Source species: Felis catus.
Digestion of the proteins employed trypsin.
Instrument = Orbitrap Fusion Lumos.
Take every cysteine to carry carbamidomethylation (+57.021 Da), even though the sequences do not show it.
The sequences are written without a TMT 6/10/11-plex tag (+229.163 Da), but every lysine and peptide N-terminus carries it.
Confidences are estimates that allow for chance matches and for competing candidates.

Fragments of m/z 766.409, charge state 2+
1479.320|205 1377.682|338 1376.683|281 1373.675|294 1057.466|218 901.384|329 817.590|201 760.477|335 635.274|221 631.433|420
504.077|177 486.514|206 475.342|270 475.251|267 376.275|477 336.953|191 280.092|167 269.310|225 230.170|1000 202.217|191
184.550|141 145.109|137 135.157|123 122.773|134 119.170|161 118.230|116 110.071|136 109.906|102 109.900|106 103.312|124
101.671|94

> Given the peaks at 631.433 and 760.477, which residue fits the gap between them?
Peak-to-peak difference 129.044; matches glutamate (E), residue mass 129.043.

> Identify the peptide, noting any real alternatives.
1) MNCHEGVVK, firm

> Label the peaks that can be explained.
H immonium (110.07), whole tag (230.17), y1 (376.28), b2 (475.25), y2 (475.34), y4 (631.43), y5 (760.48), b5 (901.38), b7 (1057.47)

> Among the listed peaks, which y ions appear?
y1, y2, y4 and y5.

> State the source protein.
Ribonuclease 4 (RNASE4, A0ABI7XWQ2), residues 95 to 103.

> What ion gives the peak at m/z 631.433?
The signal at m/z 631.433 is annotated y4: the last 4 residues (GVVK), charge 1+.

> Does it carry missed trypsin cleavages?
Count: 0.